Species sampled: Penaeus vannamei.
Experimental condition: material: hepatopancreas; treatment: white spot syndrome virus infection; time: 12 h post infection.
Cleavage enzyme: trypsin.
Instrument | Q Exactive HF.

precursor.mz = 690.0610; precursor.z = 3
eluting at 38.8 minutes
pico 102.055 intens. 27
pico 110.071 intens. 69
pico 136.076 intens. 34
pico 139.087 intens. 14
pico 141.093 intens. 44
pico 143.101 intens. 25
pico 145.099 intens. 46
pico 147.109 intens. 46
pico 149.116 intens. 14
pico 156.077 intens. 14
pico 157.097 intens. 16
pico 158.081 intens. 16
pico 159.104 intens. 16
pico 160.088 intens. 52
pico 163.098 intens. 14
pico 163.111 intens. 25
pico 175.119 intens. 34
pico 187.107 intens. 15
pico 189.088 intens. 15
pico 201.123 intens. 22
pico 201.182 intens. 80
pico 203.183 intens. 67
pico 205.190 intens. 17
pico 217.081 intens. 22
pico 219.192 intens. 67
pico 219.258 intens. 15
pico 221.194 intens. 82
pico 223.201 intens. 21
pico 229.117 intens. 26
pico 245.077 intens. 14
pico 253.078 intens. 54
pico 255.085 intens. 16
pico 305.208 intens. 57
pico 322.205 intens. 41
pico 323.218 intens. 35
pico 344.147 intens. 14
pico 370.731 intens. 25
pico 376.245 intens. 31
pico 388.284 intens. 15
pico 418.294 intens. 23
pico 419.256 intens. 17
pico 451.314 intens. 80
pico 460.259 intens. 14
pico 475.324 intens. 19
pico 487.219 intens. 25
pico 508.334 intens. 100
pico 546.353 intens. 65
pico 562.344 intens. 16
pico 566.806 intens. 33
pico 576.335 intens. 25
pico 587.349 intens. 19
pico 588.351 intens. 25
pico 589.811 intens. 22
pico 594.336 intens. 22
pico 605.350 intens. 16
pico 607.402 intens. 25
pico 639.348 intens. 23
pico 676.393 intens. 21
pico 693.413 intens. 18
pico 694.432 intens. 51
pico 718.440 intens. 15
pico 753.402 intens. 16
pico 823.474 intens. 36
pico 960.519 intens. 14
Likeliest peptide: LGK[iTRAQ8plex]DAVEDLESVGK[iTRAQ8plex]
Estimated confidence: 0.99
Alternatives: none
Modified residues: an iTRAQ 8-plex tag on K3 and an iTRAQ 8-plex tag on K14 | Error: -3.0 ppm | Bonds covered: 7 of 13 | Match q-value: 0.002 | Source protein: Dermcidin (DCD, P81605) | Order not fixed by the main ion series: L1-D4, A5-D8
Fragment matches: immonium E at 102.055 | cleaved tag at 305.208 | y(1) at 451.314 | y(2) at 508.334 | b(8) 2+ at 566.806 | y(3) at 607.402 | y(4) at 694.432 | b(4) at 718.440 | y(5) at 823.474